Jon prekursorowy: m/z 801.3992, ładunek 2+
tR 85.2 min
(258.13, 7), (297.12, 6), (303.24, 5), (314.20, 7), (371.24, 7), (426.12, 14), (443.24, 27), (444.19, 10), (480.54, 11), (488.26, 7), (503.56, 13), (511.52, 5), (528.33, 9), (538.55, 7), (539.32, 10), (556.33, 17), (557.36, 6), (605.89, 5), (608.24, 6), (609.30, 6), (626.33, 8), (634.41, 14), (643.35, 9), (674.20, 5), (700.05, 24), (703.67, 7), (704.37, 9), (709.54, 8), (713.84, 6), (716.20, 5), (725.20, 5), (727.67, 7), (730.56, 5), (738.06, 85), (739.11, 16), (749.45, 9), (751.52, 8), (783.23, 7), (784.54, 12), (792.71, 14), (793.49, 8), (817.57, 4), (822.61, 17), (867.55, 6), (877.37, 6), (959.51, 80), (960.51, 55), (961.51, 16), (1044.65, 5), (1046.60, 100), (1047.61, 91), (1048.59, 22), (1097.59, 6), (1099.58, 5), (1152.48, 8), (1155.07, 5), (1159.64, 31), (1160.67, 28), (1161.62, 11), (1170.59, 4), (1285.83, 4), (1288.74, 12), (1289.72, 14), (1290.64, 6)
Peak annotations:
ion	m/z
y2	303.24
y5	634.41
y6	749.45
y8	959.51
y8++	480.54
y9	1046.60
y10	1159.64
y11	1288.74
b3	314.20
b4	443.24
b5	556.33
b6	643.35
y12-H2O++	700.05
b3-NH3	297.12
b4-NH3	426.12
b5-NH3	539.32
b6-NH3	626.33
a5	528.33
prec-H2O++	792.71
b4 isotope	444.19
b5 isotope	557.36
y8 isotope	960.51
y10 isotope	1160.67
Proposed peptides:
1. ANQEISPLDSMIQR 98%
Mods: none
Molecular formula: C66H112N20O24S
Precursor mass error: -2.5 ppm
Explained intensity: 51%
Organism: Homo sapiens
Residues whose order the peaks leave open: A1-Q3, P7-L8, S10-I12, Q13-R14

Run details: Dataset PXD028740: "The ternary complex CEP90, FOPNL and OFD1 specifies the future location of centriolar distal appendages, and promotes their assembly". In terms of species, the sample is from Homo sapiens. Proteins were cut into peptides with trypsin. Fragment spectra were generated by CID and measured on Orbitrap Fusion. Fragments were measured at unit resolution, so match them within 0.5 m/z.